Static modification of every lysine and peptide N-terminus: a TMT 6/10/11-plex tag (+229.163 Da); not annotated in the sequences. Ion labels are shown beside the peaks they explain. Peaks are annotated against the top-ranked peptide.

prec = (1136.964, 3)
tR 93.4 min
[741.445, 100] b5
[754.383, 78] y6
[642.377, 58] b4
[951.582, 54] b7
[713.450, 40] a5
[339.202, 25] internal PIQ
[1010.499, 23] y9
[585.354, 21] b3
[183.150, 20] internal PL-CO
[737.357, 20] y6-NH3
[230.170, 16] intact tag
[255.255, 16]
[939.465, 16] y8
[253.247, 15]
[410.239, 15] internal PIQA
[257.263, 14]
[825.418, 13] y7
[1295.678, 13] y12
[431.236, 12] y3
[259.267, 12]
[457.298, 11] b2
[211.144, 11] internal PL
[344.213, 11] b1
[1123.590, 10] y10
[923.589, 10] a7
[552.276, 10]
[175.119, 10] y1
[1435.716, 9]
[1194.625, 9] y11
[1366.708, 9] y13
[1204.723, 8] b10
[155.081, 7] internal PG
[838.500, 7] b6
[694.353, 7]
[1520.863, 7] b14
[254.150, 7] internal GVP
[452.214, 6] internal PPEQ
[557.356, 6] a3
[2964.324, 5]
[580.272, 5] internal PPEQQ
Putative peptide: NLQGVPLPGVTGGTPIQALATALANAPPEQQR
Certainty: confident, 99%
Other contenders: none found
Mods: only the fixed ones | Chemical formula: C147[13C]4H251N42[15N]O46 | Monoisotopic mass: 3407.8728 Da | Matched intensity: 88% | Bond coverage: 19 of 31 | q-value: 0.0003

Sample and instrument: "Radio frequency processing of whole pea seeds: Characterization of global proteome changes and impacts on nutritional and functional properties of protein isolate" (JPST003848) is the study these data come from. The sample analysed here came from Lathyrus oleraceus subsp. oleraceus. The sample: material: seed protein isolate. Digest: trypsin. The experiment used Q Exactive as its mass spectrometer.